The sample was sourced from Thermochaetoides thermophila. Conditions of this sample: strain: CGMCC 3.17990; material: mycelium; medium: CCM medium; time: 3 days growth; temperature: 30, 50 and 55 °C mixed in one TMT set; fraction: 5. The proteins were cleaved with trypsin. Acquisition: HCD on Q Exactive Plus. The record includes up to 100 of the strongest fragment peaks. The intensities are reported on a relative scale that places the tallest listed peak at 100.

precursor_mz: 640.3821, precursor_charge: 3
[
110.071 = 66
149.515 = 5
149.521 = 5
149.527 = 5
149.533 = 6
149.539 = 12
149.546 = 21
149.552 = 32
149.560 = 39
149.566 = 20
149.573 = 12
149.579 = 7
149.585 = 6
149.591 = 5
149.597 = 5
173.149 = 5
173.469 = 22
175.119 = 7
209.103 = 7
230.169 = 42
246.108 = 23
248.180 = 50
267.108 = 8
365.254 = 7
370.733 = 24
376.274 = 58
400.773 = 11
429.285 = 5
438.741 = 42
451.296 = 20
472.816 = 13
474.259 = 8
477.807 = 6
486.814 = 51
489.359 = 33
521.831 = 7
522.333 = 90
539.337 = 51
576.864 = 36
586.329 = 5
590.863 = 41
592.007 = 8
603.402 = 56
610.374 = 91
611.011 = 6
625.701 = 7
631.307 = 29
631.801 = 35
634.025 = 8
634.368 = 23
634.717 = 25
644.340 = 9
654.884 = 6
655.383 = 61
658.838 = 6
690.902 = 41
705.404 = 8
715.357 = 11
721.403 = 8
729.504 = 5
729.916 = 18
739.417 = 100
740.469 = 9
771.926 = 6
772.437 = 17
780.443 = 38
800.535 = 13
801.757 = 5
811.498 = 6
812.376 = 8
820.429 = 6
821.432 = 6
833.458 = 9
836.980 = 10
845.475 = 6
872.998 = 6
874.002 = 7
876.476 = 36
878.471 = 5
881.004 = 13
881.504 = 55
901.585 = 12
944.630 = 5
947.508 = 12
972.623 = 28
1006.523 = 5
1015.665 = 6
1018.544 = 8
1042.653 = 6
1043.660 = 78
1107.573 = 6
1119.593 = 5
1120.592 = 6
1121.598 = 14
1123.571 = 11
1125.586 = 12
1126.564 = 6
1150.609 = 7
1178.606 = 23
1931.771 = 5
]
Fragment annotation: 376.274 -> y_1; 539.337 -> y_2; 610.374 -> y_3; 739.417 -> y_4; 876.476 -> y_5; 438.741 -> y_5 2+; 947.508 -> y_6; 474.259 -> y_6 2+; 1018.544 -> y_7; 1119.593 -> y_8; 729.504 -> b_3; 365.254 -> b_3 2+; 800.535 -> b_4; 400.773 -> b_4 2+; 901.585 -> b_5; 451.296 -> b_5 2+; 972.623 -> b_6; 486.814 -> b_6 2+; 1043.660 -> b_7; 522.333 -> b_7 2+; 590.863 -> b_8 2+; 655.383 -> b_9 2+; 690.902 -> b_10 2+; 772.437 -> b_11 2+; 721.403 -> y_4-H2O; 477.807 -> b_6-H2O 2+; 944.630 -> a_6; 1015.665 -> a_7; 209.103 -> internal-AH; 267.108 -> internal-HE; 110.071 -> imm(H); 230.169 -> intact tag; 1120.592 -> y_8 M+1
Interpretation: (tmt)-K(tmt)AAATAAHEAYK(tmt) - confident
PTMs: a TMT 6/10/11-plex tag on the N-terminus, a TMT 6/10/11-plex tag on K1 and a TMT 6/10/11-plex tag on K12; Monoisotopic mass: 1918.1245 Da; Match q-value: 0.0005; Protein match: 14-3-3 domain-containing protein (CTHT_0054160, G0SBN0); Taxon: Chaetomium thermophilum; Stretches of unproven order: K1-A3